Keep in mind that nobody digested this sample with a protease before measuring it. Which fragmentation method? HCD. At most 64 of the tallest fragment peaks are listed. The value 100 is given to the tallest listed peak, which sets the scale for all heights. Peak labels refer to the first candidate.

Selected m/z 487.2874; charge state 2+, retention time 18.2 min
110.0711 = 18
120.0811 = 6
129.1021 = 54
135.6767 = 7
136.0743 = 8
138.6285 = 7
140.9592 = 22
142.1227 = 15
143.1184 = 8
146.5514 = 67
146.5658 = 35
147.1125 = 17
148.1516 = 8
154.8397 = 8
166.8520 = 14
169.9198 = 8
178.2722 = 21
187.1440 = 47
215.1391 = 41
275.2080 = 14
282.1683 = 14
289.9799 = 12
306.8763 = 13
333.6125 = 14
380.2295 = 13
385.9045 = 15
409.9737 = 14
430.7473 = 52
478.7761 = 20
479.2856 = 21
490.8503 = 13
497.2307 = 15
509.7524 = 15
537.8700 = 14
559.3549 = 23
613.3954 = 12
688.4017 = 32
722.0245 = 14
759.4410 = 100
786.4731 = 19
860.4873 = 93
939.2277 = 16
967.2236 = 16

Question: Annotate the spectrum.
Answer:
y1-H2O: 129.1021
y1: 147.1125
a2: 187.1440
b2: 215.1391
y2: 275.2080
y8^2: 430.7473
parent-NH3^2: 478.7761
y5: 559.3549
y6: 688.4017
y7: 759.4410
y8: 860.4873

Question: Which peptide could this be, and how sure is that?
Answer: ITAENVAKK (high)

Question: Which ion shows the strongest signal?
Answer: It is y7 at m/z 759.4410: the last 7 residues (AENVAKK), charge 1+.

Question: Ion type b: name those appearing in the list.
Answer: b2.